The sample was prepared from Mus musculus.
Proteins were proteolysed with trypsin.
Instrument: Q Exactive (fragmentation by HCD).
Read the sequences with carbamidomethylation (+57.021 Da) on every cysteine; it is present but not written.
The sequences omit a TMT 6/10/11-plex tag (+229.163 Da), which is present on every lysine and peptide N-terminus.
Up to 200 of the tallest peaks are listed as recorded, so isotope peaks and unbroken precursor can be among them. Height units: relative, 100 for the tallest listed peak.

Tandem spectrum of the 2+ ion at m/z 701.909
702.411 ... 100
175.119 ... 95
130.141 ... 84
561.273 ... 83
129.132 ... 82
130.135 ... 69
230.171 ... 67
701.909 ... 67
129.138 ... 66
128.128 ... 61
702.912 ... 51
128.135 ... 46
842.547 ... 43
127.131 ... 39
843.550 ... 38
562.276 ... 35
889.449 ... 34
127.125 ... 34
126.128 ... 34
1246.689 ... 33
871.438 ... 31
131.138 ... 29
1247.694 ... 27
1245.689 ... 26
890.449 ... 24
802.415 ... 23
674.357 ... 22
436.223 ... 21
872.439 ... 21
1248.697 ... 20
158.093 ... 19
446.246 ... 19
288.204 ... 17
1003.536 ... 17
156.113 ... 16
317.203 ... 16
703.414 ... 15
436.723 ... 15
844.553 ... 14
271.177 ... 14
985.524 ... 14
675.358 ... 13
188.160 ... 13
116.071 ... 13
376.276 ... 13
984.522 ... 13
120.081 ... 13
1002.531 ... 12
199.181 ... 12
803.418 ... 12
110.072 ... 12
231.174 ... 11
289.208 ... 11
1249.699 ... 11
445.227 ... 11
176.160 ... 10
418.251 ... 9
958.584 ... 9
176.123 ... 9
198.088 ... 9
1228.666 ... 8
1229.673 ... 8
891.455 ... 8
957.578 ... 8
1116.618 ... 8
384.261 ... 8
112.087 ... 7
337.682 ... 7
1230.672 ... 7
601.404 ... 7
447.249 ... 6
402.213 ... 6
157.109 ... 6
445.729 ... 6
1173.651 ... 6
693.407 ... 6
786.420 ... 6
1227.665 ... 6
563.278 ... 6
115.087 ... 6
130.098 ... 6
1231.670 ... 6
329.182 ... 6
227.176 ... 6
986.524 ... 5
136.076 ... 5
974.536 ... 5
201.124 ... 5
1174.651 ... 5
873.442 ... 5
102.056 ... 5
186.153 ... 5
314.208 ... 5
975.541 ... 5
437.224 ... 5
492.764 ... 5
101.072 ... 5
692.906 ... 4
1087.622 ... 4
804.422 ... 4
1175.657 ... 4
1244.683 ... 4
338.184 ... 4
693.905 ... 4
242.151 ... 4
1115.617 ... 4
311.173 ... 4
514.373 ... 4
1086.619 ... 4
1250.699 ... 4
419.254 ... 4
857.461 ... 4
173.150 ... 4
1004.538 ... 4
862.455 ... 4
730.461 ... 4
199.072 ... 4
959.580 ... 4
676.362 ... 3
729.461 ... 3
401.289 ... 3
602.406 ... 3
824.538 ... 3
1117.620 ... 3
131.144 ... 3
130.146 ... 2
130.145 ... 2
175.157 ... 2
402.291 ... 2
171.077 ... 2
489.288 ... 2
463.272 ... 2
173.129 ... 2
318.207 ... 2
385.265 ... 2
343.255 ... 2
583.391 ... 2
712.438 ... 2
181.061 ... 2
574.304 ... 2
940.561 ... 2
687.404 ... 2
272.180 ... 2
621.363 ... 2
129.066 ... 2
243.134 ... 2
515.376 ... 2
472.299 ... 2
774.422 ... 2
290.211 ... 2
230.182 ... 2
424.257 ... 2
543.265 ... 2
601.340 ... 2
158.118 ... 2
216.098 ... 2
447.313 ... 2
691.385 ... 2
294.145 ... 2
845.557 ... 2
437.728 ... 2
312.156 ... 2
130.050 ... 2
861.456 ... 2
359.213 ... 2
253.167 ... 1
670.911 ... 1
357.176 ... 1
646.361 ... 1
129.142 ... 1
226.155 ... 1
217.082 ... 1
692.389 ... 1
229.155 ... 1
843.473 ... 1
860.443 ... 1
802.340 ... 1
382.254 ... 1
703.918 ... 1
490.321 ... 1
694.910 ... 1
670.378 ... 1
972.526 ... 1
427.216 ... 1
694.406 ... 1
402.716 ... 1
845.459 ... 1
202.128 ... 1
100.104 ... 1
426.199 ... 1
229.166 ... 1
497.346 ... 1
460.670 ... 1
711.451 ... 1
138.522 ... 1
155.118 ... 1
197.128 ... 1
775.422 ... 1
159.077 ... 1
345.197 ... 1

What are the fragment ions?
- 175.119: y1
- 288.204: y2
- 401.289: y3
- 514.373: y4
- 601.404: y5
- 729.461: y6
- 842.547: y7
- 957.578: y8
- 1086.619: y9
- 317.203: b1
- 446.246: b2
- 561.273: b3
- 674.357: b4
- 802.415: b5
- 889.449: b6
- 1002.531: b7
- 1115.617: b8
- 157.109: y1-H2O
- 158.093: y1-NH3
- 271.177: y2-NH3
- 384.261: y3-NH3
- 497.346: y4-NH3
- 583.391: y5-H2O
- 711.451: y6-H2O
- 712.438: y6-NH3
- 824.538: y7-H2O
- 543.265: b3-H2O
- 871.438: b6-H2O
- 984.522: b7-H2O
- 418.251: a2
- 646.361: a4
- 774.422: a5
- 861.456: a6
- 974.536: a7
- 1087.622: a8
- 692.906: parent-H2O²⁺
- 701.909: parent²⁺
- 173.129: internal SL-CO
- 198.088: internal QS-H2O
- 199.181: internal LL-CO
- 201.124: internal SL
- 216.098: internal QS
- 227.176: internal LL
- 242.151: internal LQ
- 311.173: internal LQS-H2O
- 314.208: internal SLL
- 329.182: internal LQS
- 357.176: internal DLQ
- 101.072: Q immonium
- 102.056: E immonium
- 112.087: R-NH3 immonium
- 230.171: tag ion
- 126.128: tag reporter
- 127.125: tag reporter
- 127.131: tag reporter
- 128.128: tag reporter
- 128.135: tag reporter
- 129.132: tag reporter
- 129.138: tag reporter
- 129.142: tag reporter
- 130.135: tag reporter
- 130.141: tag reporter
- 130.145: tag reporter
- 130.146: tag reporter
- 131.138: tag reporter
- 131.144: tag reporter
- 176.123: y1 13C
- 202.128: internal SL 13C
- 231.174: tag ion 13C
- 272.180: y2-NH3 13C
- 318.207: b1 13C
- 385.265: y3-NH3 13C
- 419.254: a2 13C
- 447.249: b2 13C
- 515.376: y4 13C
- 562.276: b3 13C
- 563.278: b3 13C2
- 602.406: y5 13C
- 675.358: b4 13C
- 676.362: b4 13C2
- 693.407: parent-H2O²⁺ 13C
- 693.905: parent-H2O²⁺ 13C2
- 694.406: parent-H2O²⁺ 13C3
- 702.411: parent²⁺ 13C
- 702.912: parent²⁺ 13C2
- 703.414: parent²⁺ 13C3
- 775.422: a5 13C
- 803.418: b5 13C
- 804.422: b5 13C2
- 843.550: y7 13C
- 844.553: y7 13C2
- 845.557: y7 13C3
- 872.439: b6-H2O 13C
- 873.442: b6-H2O 13C2
- 890.449: b6 13C
- 891.455: b6 13C2
- 958.584: y8 13C
- 959.580: y8 13C2
- 975.541: a7 13C
- 985.524: b7-H2O 13C
- 986.524: b7-H2O 13C2

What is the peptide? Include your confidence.
SEDLQSLLLR
Posterior probability: 99%
Could also be: n/a

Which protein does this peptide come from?
Caspase-9 (Casp9, Q8C3Q9), residues 415 to 424.

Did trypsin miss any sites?
No site was missed.

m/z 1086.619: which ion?
The identity of the m/z 1086.619 peak is y9: the last 9 residues (EDLQSLLLR), charge 1+.

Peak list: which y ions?
y1, y2, y3, y4, y5, y6, y7, y8 and y9.